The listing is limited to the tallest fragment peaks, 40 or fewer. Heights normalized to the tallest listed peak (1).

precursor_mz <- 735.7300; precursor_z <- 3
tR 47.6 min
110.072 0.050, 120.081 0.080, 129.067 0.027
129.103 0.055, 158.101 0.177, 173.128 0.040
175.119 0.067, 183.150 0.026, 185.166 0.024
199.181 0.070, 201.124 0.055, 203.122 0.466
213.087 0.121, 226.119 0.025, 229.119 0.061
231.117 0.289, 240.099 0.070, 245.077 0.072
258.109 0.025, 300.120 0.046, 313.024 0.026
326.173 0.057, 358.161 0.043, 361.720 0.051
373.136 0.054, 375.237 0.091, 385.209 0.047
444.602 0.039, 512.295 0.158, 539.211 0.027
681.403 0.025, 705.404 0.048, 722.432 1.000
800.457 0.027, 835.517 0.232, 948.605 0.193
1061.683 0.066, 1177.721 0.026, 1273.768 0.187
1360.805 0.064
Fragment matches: 722.432 = y6; 203.122 = a2; 231.117 = b2; 835.517 = y7; 948.605 = y8; 1273.768 = y11; 512.295 = y4; 213.087 = int(PD); 375.237 = y3; 245.077 = int(DE); 240.099 = int(EQ-H2O); 175.119 = y1; 1061.683 = y9; 1360.805 = y12; 229.119 = int(ID); 326.173 = int(PDI); 201.124 = int(SL); 373.136 = int(DEQ); 361.720 = y6²⁺; 110.072 = Imm-H; 705.404 = y6-NH3; 300.120 = int(SPD); 358.161 = int(IDE); 173.128 = int(SL-CO); 258.109 = int(EQ)
Proposed peptides:
1. MVIDEQQSPDIILPIHSLR isolated at M+1, probability 80%
2. something unlisted, probability 20%

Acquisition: The sample derives from Homo sapiens. Proteolytic enzyme: trypsin. Fragmentation mode: HCD.